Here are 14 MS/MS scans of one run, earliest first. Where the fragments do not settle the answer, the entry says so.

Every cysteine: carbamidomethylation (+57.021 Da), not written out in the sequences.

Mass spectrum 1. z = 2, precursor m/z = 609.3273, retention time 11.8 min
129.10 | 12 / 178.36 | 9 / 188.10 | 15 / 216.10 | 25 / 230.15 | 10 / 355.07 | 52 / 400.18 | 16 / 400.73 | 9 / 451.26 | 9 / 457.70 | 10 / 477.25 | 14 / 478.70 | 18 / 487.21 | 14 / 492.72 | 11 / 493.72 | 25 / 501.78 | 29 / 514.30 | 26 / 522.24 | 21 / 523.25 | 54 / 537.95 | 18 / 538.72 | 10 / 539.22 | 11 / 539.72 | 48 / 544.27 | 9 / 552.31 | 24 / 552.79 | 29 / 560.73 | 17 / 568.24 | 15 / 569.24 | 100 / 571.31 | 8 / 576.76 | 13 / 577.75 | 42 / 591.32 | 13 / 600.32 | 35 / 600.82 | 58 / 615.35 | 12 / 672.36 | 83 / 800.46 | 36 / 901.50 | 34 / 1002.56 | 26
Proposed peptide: NTTTKGTPERL (0.99)
Matched intensity: 44%; Bonds covered: 7 of 10; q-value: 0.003
Assigned peaks:
  188.10 a_2
  216.10 b_2
  230.15 TK internal
  400.18 b_4-H2O
  400.73 y_7++
  451.26 y_8++
  501.78 y_9++
  514.30 y_4
  552.31 y_10++
  600.32 precursor-H2O++
  600.82 precursor-NH3++
  615.35 y_5
  672.36 y_6
  800.46 y_7
  901.50 y_8
  1002.56 y_9

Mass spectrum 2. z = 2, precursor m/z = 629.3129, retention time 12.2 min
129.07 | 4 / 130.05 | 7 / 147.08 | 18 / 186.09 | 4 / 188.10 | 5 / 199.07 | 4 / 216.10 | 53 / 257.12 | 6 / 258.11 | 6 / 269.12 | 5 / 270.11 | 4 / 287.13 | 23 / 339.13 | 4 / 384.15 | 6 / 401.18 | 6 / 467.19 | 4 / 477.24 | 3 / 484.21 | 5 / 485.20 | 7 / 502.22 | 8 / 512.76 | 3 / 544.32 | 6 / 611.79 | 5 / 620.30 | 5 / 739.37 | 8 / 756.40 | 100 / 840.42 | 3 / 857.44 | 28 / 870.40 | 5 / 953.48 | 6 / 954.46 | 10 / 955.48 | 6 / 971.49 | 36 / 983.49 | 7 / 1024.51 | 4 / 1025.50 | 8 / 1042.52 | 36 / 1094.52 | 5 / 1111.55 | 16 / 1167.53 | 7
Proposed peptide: unknown

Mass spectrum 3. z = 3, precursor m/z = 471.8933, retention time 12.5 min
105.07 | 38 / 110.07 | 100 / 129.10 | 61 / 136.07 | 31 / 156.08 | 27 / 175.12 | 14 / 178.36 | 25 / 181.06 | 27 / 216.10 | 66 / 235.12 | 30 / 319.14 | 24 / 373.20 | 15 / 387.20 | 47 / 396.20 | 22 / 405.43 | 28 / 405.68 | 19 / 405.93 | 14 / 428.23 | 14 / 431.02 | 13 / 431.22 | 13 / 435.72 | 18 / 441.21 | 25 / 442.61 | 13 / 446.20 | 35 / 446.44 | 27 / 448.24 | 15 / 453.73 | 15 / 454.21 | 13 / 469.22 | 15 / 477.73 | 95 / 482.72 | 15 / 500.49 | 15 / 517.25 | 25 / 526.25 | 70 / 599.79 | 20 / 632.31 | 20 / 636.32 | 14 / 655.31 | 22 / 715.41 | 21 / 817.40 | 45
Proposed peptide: SQFPHGQKGQHY (0.98)
Matched intensity: 46%; Bonds covered: 6 of 11; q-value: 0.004
Assigned peaks:
  110.07 immonium H
  136.07 immonium Y
  216.10 b_2
  235.12 PH internal
  319.14 y_2
  469.22 y_8-NH3++
  477.73 y_8++
  526.25 y_9++
  599.79 y_10++
  632.31 y_5
  655.31 y_11-NH3++
  817.40 y_7

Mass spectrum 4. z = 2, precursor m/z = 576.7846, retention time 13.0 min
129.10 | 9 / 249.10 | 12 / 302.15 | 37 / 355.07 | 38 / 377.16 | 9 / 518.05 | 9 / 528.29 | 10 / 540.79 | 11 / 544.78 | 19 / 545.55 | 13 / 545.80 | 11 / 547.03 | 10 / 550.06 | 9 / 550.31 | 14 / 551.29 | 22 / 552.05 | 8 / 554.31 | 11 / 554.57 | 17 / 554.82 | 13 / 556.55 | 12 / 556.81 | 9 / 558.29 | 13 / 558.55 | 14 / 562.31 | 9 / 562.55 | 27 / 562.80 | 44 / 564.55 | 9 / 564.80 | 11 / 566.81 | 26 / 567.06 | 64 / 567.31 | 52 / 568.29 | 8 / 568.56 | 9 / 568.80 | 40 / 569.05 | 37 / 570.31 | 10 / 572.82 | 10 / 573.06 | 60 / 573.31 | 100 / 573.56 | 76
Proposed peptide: (-17.03)-QHQKAM(+15.99)KPW (0.85)
Matched intensity: 8%; Bonds covered: 3 of 8; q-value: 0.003
Assigned peaks:
  249.10 b_2
  302.15 y_2
  377.16 b_3
  544.78 precursor-CH4SO++

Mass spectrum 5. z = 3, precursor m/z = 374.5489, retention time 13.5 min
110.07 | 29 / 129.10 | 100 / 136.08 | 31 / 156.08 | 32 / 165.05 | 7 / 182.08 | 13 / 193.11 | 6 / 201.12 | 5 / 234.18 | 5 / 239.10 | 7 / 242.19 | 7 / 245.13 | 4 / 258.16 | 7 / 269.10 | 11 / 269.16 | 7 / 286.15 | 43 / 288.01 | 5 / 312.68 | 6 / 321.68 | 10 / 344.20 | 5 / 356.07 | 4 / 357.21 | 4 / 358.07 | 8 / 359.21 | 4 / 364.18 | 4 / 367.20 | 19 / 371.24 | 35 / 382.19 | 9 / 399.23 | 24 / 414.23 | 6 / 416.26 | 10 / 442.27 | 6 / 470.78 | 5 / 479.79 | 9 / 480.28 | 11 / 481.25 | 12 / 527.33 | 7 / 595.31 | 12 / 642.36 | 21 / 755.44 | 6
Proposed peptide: RELKDLKGY (0.99)
Matched intensity: 50%; Bonds covered: 7 of 8; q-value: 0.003
Assigned peaks:
  136.08 immonium Y
  182.08 y_1
  239.10 y_2
  242.19 LK internal
  258.16 a_2
  286.15 b_2
  312.68 b_5-H2O++
  321.68 b_5++
  357.21 LKD internal
  367.20 y_3
  371.24 a_3
  399.23 b_3
  414.23 DLKG internal
  442.27 b_7++
  470.78 b_8++
  480.28 y_4
  527.33 b_4
  595.31 y_5
  642.36 b_5
  755.44 b_6

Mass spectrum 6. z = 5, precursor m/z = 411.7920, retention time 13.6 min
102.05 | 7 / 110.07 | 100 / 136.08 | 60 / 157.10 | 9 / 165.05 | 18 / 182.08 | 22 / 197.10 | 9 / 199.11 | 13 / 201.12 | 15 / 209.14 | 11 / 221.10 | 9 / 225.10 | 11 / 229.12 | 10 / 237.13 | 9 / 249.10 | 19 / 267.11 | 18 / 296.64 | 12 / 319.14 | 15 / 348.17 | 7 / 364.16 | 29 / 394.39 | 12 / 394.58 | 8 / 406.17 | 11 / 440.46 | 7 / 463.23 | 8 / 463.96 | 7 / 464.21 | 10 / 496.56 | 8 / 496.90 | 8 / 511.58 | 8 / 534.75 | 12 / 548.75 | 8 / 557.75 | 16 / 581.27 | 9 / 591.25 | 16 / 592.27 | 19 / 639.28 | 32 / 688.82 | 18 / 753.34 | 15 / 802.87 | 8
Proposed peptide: SPEHVEVYERTHGQSHY (0.99)
Matched intensity: 80%; Bonds covered: 11 of 16; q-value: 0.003
Assigned peaks:
  102.05 immonium E
  110.07 immonium H
  136.08 immonium Y
  157.10 a_2
  182.08 y_1
  197.10 SH-CO internal
  201.12 VE-CO internal
  209.14 HV-CO internal
  225.10 SH internal
  229.12 VE internal
  237.13 HV internal
  249.10 EH-H2O internal
  267.11 EH internal
  319.14 y_2
  364.16 PEH internal
  394.39 y_16^5
  406.17 y_3
  463.23 PEHV internal
  548.75 y_9-H2O++
  557.75 y_9++
  581.27 y_14+++
  591.25 y_5
  592.27 PEHVE internal
  639.28 y_10++
  688.82 y_11++
  753.34 y_12++
  802.87 y_13++

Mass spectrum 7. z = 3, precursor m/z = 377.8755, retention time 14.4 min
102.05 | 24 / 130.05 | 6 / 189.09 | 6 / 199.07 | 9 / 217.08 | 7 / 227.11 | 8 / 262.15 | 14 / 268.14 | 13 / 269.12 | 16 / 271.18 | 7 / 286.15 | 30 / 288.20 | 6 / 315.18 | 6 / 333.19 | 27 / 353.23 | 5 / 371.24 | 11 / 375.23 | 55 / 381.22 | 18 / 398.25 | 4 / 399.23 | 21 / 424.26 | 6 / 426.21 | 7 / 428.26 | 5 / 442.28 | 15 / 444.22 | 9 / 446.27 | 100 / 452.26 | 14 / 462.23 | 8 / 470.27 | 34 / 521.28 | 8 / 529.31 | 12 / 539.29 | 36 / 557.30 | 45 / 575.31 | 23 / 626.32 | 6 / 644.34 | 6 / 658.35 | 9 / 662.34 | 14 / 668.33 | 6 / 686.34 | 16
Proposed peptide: ERIASEASRL (0.99)
Matched intensity: 85%; Bonds covered: 7 of 9; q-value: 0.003
Assigned peaks:
  102.05 a_1
  189.09 SE-CO internal
  199.07 SE-H2O internal
  217.08 SE internal
  268.14 b_2-H2O
  269.12 b_2-NH3
  271.18 y_2-NH3
  286.15 b_2
  288.20 y_2
  315.18 ASR internal
  371.24 a_3
  375.23 y_3
  381.22 b_3-H2O
  399.23 b_3
  428.26 y_4-H2O
  442.28 a_4
  444.22 EASR internal
  446.27 y_4
  452.26 b_4-H2O
  470.27 b_4
  529.31 a_5
  539.29 b_5-H2O
  557.30 b_5
  575.31 y_5
  644.34 y_6-H2O
  658.35 a_6
  662.34 y_6
  668.33 b_6-H2O
  686.34 b_6

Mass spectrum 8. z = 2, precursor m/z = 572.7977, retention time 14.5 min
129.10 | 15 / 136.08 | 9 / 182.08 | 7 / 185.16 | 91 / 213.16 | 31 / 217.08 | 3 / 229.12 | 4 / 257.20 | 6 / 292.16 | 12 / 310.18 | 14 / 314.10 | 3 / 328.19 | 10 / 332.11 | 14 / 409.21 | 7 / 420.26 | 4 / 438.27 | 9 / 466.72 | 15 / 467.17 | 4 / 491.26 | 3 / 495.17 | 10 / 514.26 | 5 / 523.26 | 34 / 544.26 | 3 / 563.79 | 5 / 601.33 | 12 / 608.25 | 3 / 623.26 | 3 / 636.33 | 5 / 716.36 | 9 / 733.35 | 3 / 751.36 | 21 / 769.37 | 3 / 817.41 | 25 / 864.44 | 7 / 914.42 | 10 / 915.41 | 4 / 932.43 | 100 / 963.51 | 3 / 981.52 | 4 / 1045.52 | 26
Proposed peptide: VLDTDYKKY (0.99)
Matched intensity: 87%; Bonds covered: 8 of 8; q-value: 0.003
Assigned peaks:
  136.08 immonium Y
  182.08 y_1
  185.16 a_2
  213.16 b_2
  217.08 DT internal
  229.12 LD internal
  257.20 KK internal
  292.16 y_2-H2O
  310.18 y_2
  314.10 DTD-H2O internal
  328.19 b_3
  332.11 DTD internal
  409.21 y_6++
  420.26 y_3-H2O
  438.27 y_3
  466.72 y_7++
  495.17 DTDY internal
  514.26 y_8-H2O++
  523.26 y_8++
  544.26 b_5
  563.79 precursor-H2O++
  601.33 y_4
  716.36 y_5
  817.41 y_6
  914.42 y_7-H2O
  915.41 y_7-NH3
  932.43 y_7
  963.51 b_8
  1045.52 y_8

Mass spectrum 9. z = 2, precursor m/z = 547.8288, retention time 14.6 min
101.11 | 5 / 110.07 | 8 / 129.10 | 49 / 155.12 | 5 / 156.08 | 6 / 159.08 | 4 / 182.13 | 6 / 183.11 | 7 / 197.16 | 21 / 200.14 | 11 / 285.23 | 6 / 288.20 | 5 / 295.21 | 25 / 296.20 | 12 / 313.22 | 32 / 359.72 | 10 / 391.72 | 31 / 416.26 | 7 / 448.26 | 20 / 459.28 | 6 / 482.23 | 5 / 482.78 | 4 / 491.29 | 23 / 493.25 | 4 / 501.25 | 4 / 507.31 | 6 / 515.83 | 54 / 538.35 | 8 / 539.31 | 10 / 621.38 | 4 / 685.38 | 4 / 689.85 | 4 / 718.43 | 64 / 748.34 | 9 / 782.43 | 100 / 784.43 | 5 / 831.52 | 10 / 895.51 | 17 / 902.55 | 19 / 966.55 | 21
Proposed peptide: KALPM(+15.99)HIRL (0.99)
Matched intensity: 76%; Bonds covered: 6 of 8; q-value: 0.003
Assigned peaks:
  101.11 a_1
  110.07 immonium H
  182.13 b_2-H2O
  183.11 b_2-NH3
  200.14 b_2
  285.23 a_3
  288.20 y_2
  295.21 b_3-H2O
  296.20 b_3-NH3
  313.22 b_3
  359.72 y_6-CH4SO++
  391.72 y_6++
  416.26 y_7-CH4SO++
  448.26 y_7++
  515.83 precursor-CH4SO++
  538.35 y_4
  539.31 precursor-NH3++
  621.38 y_5-CH4SO
  685.38 y_5
  718.43 y_6-CH4SO
  782.43 y_6
  831.52 y_7-CH4SO
  895.51 y_7
  902.55 y_8-CH4SO
  966.55 y_8

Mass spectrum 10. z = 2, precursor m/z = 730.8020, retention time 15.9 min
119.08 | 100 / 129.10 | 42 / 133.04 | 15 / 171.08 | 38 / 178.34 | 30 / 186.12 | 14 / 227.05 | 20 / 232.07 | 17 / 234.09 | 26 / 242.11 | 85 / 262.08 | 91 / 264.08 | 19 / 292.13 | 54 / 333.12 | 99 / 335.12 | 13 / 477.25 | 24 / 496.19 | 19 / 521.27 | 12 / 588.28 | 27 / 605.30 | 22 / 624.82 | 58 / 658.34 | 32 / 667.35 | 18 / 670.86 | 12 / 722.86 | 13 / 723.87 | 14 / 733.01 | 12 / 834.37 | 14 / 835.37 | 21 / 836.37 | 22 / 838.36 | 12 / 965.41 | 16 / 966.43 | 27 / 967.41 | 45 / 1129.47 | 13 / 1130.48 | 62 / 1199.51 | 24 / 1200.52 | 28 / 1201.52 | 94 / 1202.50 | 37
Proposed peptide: TCAYMNDQGKCL (0.99)
Matched intensity: 34%; Bonds covered: 7 of 11; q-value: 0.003
Assigned peaks:
  133.04 immonium C(cam)
  234.09 a_2
  262.08 b_2
  292.13 y_2
  333.12 b_3
  477.25 y_4
  496.19 b_4
  588.28 y_5-NH3
  605.30 y_5
  834.37 y_7
  965.41 y_8
  1199.51 y_10
  1200.52 y_10 iso1

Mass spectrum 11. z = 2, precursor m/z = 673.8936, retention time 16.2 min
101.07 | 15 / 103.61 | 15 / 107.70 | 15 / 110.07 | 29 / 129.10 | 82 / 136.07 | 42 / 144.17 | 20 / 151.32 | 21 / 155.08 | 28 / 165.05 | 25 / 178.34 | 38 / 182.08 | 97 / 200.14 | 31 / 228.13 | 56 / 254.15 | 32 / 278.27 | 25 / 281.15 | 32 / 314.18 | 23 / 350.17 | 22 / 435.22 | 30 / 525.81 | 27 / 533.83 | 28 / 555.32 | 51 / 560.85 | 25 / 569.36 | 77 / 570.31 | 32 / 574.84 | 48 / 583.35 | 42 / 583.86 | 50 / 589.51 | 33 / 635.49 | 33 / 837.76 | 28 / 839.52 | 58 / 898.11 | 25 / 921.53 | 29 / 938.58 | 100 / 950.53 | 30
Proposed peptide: KGQQIGKVVQVY (0.99)
Matched intensity: 42%; Bonds covered: 6 of 11; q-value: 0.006
Assigned peaks:
  101.07 immonium Q
  136.07 immonium Y
  182.08 y_1
  281.15 y_2
  314.18 b_3
  533.83 b_10++
  555.32 b_5
  574.84 b_11-NH3++
  583.35 b_11++
  583.86 b_11++ iso1
  839.52 b_8
  938.58 b_9

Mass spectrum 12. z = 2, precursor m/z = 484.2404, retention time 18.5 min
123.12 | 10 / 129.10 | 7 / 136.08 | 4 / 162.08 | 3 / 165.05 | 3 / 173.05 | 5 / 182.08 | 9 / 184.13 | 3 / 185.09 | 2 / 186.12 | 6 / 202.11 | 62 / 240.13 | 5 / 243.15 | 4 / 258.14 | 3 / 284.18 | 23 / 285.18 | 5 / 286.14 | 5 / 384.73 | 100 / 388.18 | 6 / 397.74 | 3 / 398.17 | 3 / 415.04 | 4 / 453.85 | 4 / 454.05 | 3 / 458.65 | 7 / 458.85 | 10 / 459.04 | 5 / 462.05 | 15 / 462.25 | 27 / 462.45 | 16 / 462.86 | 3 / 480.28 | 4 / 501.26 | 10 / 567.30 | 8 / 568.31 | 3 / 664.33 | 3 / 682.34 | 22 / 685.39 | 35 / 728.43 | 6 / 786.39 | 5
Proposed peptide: DGLDSGKLY (0.90)
Matched intensity: 15%; Bonds covered: 5 of 8; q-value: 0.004
Assigned peaks:
  136.08 immonium Y
  173.05 b_2
  182.08 y_1
  258.14 a_3
  286.14 b_3
  480.28 y_4
  567.30 y_5
  664.33 y_6-H2O
  682.34 y_6
  786.39 b_8

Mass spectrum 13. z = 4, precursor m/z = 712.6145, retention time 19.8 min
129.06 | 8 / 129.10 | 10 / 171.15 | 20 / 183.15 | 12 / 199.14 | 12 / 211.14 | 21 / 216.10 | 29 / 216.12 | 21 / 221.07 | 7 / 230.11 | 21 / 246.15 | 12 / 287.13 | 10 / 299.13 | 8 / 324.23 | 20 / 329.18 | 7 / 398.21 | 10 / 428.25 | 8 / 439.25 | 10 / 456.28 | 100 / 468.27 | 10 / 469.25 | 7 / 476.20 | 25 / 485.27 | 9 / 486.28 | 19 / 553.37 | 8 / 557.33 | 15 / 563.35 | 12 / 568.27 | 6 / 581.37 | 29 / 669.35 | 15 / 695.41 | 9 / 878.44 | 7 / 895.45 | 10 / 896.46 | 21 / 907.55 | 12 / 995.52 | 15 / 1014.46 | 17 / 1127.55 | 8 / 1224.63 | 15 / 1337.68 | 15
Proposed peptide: TNANTPDRLQQASLPLLSNTNCKKY (0.60)
Assigned peaks:
  216.10 b_2
  287.13 b_3
  669.35 y_11++
  1014.46 y_8
  1127.55 y_9
  1337.68 y_11

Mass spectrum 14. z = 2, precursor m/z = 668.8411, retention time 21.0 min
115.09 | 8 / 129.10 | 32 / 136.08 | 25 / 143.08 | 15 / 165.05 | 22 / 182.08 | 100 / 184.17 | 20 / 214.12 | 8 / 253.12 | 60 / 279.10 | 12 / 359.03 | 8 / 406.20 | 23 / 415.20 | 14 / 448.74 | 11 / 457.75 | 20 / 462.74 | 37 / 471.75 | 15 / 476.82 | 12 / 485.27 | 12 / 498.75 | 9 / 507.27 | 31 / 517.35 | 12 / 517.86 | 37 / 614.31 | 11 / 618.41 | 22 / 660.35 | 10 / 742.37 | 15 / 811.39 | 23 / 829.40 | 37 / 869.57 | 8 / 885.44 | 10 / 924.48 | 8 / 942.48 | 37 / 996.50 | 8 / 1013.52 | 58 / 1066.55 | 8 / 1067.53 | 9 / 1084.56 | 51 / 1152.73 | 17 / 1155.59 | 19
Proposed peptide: KQDLEQSLAAAY (0.99)
Matched intensity: 72%; Bonds covered: 8 of 11; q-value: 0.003
Assigned peaks:
  115.09 AA-CO internal
  136.08 immonium Y
  143.08 AA internal
  182.08 y_1
  214.12 AAA internal
  253.12 y_2
  406.20 b_7-H2O++
  415.20 b_7++
  462.74 b_8-H2O++
  471.75 b_8++
  485.27 b_4
  498.75 b_9-NH3++
  507.27 b_9++
  614.31 b_5
  742.37 b_6
  811.39 b_7-H2O
  829.40 b_7
  924.48 b_8-H2O
  942.48 b_8
  996.50 b_9-NH3
  1013.52 b_9
  1066.55 b_10-H2O
  1067.53 b_10-NH3
  1084.56 b_10
  1155.59 b_11

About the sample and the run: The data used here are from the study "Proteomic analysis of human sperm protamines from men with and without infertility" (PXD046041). Sample organism: Homo sapiens. Recorded for this sample: material: sperm; extract: acid-extracted protamines, gel bands of protamine 1 and 2. Protease: chymotrypsin. Acquisition was done on Orbitrap Fusion Lumos.